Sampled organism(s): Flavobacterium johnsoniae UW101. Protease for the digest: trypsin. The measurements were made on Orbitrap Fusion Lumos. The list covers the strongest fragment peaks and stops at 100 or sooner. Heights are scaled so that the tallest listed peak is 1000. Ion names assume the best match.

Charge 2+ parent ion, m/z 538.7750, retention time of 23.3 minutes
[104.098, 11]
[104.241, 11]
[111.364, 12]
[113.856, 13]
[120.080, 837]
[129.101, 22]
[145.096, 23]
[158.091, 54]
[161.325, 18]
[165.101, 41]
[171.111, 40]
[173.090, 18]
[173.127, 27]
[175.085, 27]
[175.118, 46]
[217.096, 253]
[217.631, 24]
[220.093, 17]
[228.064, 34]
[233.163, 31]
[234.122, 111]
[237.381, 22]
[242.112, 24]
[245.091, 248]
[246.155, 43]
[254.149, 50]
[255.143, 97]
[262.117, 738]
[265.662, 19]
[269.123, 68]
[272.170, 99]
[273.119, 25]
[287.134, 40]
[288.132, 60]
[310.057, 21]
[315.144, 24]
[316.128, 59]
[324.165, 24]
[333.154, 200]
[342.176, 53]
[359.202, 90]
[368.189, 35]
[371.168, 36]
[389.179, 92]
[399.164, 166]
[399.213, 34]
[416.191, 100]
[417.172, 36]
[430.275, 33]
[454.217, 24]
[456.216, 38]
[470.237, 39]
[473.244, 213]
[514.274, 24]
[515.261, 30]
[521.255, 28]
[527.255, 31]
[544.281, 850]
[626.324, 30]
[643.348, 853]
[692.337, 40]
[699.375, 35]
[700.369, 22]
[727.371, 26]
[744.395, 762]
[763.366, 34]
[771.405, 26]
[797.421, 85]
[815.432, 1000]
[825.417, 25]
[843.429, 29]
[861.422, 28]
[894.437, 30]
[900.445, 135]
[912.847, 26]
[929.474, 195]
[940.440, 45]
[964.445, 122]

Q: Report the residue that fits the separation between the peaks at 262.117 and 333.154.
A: Observed 71.037, residue mass 71.037, matched to alanine (A).

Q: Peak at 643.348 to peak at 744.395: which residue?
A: Taking the difference yields 101.047, in agreement with threonine (T), residue mass 101.048.

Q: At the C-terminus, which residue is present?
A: It is arginine (R).

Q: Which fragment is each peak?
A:
mz,ion
175.118,y1
272.170,y2
359.202,y3
473.244,y4
544.281,y5
643.348,y6
744.395,y7
815.432,y8
929.474,y9
262.117,b2
333.154,b3
158.091,y1-NH3
255.143,y2-NH3
342.176,y3-NH3
456.216,y4-NH3
527.255,y5-NH3
626.324,y6-NH3
727.371,y7-NH3
797.421,y8-H2O
399.213,y8-H2O++
245.091,b2-NH3
315.144,b3-H2O
316.128,b3-NH3
416.191,b4-H2O
417.172,b4-NH3
515.261,b5-H2O
234.122,a2
145.096,int. AT-CO
171.111,int. VA
173.090,int. AT
269.123,int. NAT-H2O
273.119,int. ANS
287.134,int. NAT
120.080,imm(F)

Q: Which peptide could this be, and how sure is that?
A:
- FNATVANSPR 0.99

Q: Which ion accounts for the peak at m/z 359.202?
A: Assignment for m/z 359.202: y3, i.e. the last 3 residues (SPR), charge 1+.

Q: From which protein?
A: Phenylalanine--tRNA ligase beta subunit (pheT, A5FFM8), residues 493 to 502.